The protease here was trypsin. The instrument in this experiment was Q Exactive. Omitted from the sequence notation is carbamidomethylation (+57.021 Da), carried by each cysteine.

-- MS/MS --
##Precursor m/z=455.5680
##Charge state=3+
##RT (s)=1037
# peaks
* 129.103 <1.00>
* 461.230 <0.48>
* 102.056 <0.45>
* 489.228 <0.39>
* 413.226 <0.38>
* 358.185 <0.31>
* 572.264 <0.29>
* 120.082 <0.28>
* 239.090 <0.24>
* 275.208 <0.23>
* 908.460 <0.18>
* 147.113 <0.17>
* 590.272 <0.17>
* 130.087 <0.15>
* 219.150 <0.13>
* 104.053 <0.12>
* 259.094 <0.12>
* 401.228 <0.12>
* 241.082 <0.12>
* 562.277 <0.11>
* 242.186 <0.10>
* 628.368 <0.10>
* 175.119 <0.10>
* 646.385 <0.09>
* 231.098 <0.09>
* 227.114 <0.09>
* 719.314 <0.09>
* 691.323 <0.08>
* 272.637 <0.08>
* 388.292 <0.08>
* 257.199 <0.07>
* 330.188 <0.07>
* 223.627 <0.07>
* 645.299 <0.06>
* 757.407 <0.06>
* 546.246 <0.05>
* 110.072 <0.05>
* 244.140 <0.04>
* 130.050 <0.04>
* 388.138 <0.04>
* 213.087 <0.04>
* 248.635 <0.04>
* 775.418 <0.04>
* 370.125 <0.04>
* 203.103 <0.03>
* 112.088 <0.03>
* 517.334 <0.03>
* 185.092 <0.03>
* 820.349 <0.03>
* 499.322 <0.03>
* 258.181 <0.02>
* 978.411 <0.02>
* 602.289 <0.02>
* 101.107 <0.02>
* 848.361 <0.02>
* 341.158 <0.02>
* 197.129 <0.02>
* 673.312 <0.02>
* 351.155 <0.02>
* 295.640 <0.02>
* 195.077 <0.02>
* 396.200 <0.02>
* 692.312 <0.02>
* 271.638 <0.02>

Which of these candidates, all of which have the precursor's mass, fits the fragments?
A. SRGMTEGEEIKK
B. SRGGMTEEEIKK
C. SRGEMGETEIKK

Answer: B, SRGGMTEEEIKK.

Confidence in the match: 0.99
Labelled peaks: y_1 (147.113), y_2 (275.208), y_3 (388.292), y_4 (517.334), y_5 (646.385), y_6 (775.418), b_2 (244.140), b_4 (358.185), b_5 (489.228), b_6 (590.272), b_6²⁺ (295.640), b_7 (719.314), b_8 (848.361), y_1-H2O (129.103), y_1-NH3 (130.087), y_2-H2O (257.199), y_2-NH3 (258.181), y_4-H2O (499.322), y_5-H2O (628.368), y_6-H2O (757.407), b_2-NH3 (227.114), b_4-NH3 (341.158), b_6-H2O (572.264), b_7-H2O²⁺ (351.155), a_4 (330.188), a_5 (461.230), a_6 (562.277), a_7 (691.323), internal-EEE-H2O (370.125), internal-EEE (388.138), K immonium (101.107), E immonium (102.056), M immonium (104.053), R-NH3 immonium (112.088)